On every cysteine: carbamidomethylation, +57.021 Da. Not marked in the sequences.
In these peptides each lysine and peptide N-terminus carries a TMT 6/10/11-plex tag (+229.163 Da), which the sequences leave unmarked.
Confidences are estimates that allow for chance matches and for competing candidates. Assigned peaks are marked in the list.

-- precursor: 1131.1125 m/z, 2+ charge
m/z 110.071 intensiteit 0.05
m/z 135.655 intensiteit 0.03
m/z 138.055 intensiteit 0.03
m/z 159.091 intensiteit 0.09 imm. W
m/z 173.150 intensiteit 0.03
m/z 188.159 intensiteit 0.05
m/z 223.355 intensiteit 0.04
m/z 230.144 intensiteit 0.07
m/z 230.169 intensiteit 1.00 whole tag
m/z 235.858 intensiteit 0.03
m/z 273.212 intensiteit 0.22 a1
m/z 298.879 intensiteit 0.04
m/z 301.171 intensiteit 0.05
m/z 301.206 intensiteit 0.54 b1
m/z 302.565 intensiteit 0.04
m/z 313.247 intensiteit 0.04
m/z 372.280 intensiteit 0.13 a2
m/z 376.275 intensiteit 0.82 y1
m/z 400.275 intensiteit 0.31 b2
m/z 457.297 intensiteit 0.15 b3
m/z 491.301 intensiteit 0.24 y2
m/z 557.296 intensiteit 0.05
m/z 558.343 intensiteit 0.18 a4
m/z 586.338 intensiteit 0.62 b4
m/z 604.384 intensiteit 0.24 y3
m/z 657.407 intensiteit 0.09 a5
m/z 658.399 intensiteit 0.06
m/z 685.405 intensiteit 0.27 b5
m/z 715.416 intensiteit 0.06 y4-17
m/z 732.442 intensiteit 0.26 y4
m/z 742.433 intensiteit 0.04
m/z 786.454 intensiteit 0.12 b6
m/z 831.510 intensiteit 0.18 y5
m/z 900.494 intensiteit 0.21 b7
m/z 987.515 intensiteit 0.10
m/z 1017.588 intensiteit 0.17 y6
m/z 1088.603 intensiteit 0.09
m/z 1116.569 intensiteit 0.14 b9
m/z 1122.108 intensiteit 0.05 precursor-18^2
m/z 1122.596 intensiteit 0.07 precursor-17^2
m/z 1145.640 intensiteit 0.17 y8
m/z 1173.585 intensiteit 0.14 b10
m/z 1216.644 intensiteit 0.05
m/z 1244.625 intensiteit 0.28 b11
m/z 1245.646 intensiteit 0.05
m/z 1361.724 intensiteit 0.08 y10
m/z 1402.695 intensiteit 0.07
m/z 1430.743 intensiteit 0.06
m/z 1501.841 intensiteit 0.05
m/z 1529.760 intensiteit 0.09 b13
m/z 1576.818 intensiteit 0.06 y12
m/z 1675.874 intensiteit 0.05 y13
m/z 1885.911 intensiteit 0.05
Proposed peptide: AVGEVTNSEGAWVQLDK - 99%
Chemical formula: C94[13C]8H163N23[15N]2O32
Monoisotopic mass: 2260.2105 Da
Error: -0.0 ppm
Share of listed intensity explained: 86%
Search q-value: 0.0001
Taxon: Mus musculus

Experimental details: Species in the dataset: Homo sapiens and Mus musculus. Conditions of this sample: method: TMT isobaric labelling, high pH reversed-phase fractionation, nanoLC-MS/MS DDA; fraction: fraction 11. Enzymatic digestion was performed using trypsin. Tandem mass spectra were obtained by HCD.